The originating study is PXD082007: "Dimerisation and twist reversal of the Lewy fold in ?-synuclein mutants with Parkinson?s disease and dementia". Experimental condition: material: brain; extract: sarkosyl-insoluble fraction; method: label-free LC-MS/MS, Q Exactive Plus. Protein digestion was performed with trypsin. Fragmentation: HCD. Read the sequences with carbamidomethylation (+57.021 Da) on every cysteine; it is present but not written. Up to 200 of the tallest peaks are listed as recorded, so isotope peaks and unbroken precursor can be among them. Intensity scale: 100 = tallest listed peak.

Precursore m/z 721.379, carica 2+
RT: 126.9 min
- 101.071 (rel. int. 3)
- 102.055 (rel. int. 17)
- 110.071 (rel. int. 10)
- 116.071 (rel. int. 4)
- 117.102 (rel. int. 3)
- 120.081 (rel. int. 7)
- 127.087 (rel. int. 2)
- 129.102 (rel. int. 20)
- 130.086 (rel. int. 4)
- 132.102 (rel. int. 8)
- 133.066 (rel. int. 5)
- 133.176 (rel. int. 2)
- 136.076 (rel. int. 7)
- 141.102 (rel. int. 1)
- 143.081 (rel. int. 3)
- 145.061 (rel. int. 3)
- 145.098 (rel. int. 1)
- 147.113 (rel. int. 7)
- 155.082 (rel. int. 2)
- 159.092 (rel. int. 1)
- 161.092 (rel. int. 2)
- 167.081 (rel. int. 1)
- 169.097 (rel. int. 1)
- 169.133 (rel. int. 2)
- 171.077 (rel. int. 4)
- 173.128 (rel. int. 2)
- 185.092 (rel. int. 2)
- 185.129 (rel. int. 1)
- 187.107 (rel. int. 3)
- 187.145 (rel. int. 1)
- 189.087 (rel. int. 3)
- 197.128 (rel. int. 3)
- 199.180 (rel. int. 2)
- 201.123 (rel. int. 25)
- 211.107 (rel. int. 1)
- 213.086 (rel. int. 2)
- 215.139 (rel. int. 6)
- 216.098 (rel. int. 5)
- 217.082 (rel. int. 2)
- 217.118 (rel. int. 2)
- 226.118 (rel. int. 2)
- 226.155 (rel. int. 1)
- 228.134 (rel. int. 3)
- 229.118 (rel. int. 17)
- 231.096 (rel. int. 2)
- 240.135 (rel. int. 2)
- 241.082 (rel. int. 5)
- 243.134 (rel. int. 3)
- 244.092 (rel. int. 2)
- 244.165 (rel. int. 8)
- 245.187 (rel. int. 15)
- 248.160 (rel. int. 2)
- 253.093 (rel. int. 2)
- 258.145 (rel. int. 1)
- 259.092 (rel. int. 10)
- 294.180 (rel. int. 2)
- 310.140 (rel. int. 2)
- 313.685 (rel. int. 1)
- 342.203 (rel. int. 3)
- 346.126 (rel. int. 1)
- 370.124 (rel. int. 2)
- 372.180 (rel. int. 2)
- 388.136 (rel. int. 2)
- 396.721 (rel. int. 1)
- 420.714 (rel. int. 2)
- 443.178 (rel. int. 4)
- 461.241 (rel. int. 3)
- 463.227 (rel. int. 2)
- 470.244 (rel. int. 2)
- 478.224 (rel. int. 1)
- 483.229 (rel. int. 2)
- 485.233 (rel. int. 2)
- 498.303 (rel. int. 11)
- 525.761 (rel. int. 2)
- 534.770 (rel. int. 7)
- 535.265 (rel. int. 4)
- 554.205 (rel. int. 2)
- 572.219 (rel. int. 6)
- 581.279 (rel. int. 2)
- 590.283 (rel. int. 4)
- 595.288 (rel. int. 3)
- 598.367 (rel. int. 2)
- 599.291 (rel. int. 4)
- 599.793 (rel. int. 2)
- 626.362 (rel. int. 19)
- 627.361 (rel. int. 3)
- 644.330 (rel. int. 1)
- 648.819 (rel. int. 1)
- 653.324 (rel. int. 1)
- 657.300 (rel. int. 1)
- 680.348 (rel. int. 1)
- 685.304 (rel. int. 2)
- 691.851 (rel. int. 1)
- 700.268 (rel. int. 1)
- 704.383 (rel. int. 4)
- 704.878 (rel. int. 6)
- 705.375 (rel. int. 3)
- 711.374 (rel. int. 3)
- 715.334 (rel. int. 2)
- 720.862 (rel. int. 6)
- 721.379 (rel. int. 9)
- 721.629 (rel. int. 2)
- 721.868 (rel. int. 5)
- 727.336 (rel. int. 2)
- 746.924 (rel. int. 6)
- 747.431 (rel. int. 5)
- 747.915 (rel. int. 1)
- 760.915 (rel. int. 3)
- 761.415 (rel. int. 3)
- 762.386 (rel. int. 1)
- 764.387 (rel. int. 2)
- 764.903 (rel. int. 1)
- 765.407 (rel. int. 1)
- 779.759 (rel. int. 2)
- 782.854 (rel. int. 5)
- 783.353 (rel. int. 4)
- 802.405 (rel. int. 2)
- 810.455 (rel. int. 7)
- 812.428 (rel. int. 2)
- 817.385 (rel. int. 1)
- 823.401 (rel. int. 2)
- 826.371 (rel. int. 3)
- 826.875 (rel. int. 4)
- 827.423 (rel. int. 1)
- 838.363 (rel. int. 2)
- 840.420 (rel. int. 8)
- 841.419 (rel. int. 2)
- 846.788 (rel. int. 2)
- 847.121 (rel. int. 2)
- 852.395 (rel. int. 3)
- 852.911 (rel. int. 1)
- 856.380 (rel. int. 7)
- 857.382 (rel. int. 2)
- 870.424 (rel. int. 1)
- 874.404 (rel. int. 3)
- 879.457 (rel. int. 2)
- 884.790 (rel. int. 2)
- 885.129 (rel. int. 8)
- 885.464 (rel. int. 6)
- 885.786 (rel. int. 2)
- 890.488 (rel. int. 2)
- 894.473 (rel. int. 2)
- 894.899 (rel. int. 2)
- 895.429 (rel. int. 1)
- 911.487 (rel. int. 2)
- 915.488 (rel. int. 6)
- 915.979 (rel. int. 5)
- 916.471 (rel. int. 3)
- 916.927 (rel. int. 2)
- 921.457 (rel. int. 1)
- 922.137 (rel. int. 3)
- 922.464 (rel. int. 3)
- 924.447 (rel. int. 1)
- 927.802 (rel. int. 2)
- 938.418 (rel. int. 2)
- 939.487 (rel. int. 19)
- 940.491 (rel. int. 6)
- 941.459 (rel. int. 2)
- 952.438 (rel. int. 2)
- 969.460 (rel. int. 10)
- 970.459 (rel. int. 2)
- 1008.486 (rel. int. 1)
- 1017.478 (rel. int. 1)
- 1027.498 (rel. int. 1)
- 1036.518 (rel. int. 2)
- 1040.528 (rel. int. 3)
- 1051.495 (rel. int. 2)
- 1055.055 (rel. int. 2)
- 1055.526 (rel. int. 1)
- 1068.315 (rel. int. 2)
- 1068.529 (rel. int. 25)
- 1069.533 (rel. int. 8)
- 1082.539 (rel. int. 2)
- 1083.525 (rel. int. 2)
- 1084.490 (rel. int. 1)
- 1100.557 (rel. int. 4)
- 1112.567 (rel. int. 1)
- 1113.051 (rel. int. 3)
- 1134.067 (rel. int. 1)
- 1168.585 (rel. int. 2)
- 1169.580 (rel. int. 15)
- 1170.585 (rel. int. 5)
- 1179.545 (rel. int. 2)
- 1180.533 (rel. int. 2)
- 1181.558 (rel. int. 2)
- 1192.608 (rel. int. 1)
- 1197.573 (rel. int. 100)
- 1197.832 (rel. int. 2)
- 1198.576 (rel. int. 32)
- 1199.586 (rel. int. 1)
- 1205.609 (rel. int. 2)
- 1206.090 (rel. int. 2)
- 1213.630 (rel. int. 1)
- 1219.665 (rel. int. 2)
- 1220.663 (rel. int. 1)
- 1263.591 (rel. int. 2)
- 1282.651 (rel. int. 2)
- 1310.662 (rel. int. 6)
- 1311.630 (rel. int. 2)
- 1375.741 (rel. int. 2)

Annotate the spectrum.
101.071: imm Q; 102.055: imm E; 132.102: y1; 167.081: PS-H2O internal; 185.092: PS internal; 189.087: SE-CO internal; 201.123: a2; 211.107: b2-H2O; 215.139: EI-CO internal; 217.082: SE internal; 226.118: QP internal; 229.118: b2; 231.096: EE-CO internal; 241.082: EE-H2O internal; 243.134: EI internal; 245.187: y2; 259.092: EE internal; 342.203: b3; 346.126: SEE internal; 370.124: EEE-H2O internal; 388.136: EEE internal; 396.721: b7-H2O²⁺; 443.178: PSEE internal; 461.241: b8-H2O²⁺; 470.244: b8²⁺; 498.303: b4; 525.761: b9-H2O²⁺; 534.770: b9²⁺; 572.219: PSEEE internal; 590.283: b10-H2O²⁺; 598.367: a5; 599.291: b10²⁺; 599.793: b10²⁺ 13C; 626.362: b5; 627.361: b5 13C; 685.304: PSEEEI internal; 721.379: prec²⁺; 922.464: b8-NH3; 939.487: b8; 940.491: b8 13C; 1051.495: b9-NH3; 1068.529: b9; 1069.533: b9 13C; 1082.539: y9-H2O; 1083.525: y9-NH3; 1100.557: y9; 1169.580: a10; 1170.585: a10 13C; 1197.573: b10; 1198.576: b10 13C; 1199.586: b10 13C2; 1310.662: b11

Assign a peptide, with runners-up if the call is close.
DIIRQPSEEEII (prob. 99%)

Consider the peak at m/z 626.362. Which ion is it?
That's b5 at m/z 626.362, in other words the first 5 residues (DIIRQ), charge 1+.

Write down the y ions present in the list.
y1, y2 and y9.